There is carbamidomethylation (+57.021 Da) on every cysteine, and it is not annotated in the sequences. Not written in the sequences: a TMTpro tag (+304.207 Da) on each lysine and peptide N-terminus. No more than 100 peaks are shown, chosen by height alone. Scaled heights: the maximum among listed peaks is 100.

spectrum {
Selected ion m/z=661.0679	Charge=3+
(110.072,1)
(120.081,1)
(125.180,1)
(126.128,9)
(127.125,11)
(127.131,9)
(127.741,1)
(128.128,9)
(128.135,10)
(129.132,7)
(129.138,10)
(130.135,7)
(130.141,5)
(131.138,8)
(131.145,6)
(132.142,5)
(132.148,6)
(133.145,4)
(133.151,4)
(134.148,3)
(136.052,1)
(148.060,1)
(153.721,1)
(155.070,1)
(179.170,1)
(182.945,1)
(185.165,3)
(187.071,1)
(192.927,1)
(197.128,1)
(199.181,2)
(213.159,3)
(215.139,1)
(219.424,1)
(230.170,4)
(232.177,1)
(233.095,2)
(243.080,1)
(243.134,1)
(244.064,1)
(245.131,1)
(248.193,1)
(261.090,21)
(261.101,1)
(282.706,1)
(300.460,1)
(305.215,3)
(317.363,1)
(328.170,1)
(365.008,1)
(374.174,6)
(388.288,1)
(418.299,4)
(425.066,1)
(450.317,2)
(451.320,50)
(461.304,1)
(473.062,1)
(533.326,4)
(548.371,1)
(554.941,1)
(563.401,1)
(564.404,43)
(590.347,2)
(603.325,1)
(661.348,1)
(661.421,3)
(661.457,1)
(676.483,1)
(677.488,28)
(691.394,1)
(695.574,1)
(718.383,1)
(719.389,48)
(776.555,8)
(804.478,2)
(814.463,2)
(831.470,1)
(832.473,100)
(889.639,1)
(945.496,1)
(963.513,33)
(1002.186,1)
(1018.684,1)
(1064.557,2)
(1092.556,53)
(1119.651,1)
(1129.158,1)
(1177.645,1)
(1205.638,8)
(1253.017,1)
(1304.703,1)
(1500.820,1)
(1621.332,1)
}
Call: IDGEIMELVLIK
Certainty: 99%
Alternatives: n/a
Formula: C78[13C]14H159N15[15N]4O25S
Calculated mass: 1980.1826 Da
Explained intensity: 93%
Bonds covered: 11 of 11
Precursor neutral mass: 1980.182 Da
Order taken from the database: none
What each peak is: 832.473 [b5], 1092.556 [b7], 451.320 [y1], 719.389 [b4], 564.404 [y2], 963.513 [b6], 677.488 [y3], 261.090 [int(ME)], 127.125 [reporter ion], 128.135 [reporter ion], 129.138 [reporter ion], 128.128 [reporter ion], 127.131 [reporter ion], 126.128 [reporter ion], 1205.638 [b8], 776.555 [y4], 131.138 [reporter ion], 129.132 [reporter ion], 130.135 [reporter ion], 132.148 [reporter ion], 131.145 [reporter ion], 374.174 [int(EIM)], 130.141 [reporter ion], 132.142 [reporter ion], 133.145 [reporter ion], 533.326 [b2], 418.299 [b1], 133.151 [reporter ion], 305.215 [whole tag], 134.148 [reporter ion], 185.165 [int(LV-CO)], 213.159 [int(LV)], 590.347 [b3], 804.478 [a5], 814.463 [b5-H2O], 233.095 [int(ME-CO)], 1064.557 [a7], 691.394 [a4], 243.134 [int(EI)], 889.639 [y5], 1304.703 [b9], 245.131 [int(IM)], 1018.684 [y6], 187.071 [int(GE)], 215.139 [int(EI-CO)], 243.080 [int(ME-H2O)], 945.496 [b6-H2O], 282.706 [y2²⁺], 1177.645 [a8]

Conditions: Taxon: Python bivittatus. Conditions of this sample: material: heart ventricle tissue; mixed: pooled feeding timepoints (TMT multiplex). Digestion of the proteins employed trypsin. Acquired on Q Exactive HF-X. Fragment m/z values are singly charged equivalents where a charge could be assigned, and as recorded otherwise.